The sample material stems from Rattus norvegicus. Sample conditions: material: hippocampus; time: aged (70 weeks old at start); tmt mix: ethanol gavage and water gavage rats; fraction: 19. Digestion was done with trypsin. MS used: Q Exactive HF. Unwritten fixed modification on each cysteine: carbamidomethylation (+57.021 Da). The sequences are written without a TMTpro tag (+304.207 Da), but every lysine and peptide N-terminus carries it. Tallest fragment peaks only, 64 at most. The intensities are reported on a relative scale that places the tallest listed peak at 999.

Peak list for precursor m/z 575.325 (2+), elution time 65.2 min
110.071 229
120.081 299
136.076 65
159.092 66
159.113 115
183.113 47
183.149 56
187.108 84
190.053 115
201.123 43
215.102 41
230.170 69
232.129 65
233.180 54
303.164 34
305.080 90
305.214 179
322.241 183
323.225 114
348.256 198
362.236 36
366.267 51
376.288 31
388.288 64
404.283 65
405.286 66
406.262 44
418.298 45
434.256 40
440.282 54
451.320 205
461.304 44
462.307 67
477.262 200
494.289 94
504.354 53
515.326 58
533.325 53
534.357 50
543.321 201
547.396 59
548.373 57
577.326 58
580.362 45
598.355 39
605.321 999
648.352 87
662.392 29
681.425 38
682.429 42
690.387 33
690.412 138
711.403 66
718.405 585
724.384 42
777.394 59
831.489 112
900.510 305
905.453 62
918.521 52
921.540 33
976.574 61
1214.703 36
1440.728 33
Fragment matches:
- 605.321: b3
- 718.405: b4
- 900.510: b6-H2O
- 477.262: b2
- 305.214: intact tag
- 690.412: a4
- 831.489: b5
- 232.129: y2
- 577.326: a3
- 918.521: b6
- 215.102: y2-NH3
- 362.236: b1
Peptide call: GDQILSVN (likely, 65%); alternatively GDQLLSVN (long shot, 30%)
I/L variants: identical fragment masses.
Precursor neutral mass: 1148.635 Da